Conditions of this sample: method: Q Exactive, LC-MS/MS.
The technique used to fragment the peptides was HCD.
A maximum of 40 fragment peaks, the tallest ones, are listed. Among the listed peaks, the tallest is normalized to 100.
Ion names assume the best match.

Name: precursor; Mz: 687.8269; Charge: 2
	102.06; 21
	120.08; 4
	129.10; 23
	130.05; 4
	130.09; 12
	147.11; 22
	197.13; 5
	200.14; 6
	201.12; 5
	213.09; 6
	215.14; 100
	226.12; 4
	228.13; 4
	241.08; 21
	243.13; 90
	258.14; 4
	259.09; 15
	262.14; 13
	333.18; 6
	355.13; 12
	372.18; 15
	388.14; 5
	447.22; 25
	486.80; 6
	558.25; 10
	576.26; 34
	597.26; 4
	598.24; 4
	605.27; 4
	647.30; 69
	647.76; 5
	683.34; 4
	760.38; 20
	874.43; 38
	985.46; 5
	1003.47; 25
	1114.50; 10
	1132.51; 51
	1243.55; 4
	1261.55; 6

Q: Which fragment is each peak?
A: 102.06 [immonium E], 129.10 [y1-H2O], 130.09 [y1-NH3], 147.11 [y1], 200.14 [int NL-CO], 215.14 [a2], 228.13 [int NL], 241.08 [int EE-H2O], 243.13 [b2], 259.09 [int EE], 262.14 [y2], 333.18 [y3], 372.18 [b3], 388.14 [int EEE], 447.22 [y4], 558.25 [y5-H2O], 576.26 [y5], 597.26 [b5-H2O], 598.24 [b5-NH3], 647.30 [y6], 760.38 [y7], 874.43 [y8], 985.46 [y9-H2O], 1003.47 [y9], 1114.50 [y10-H2O], 1132.51 [y10], 1243.55 [y11-H2O], 1261.55 [y11]

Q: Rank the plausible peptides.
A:
1. LEEENLAENADK [99%]

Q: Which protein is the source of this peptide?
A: Ornithine aminotransferase, mitochondrial (OAT, P04181), residues 340 to 351.

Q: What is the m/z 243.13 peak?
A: Ion b2 is the peak at m/z 243.13: the first 2 residues (LE), charge 1+.

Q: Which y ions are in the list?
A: y1, y2, y3, y4, y5, y6, y7, y8, y9, y10 and y11.

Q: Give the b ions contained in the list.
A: b2 and b3.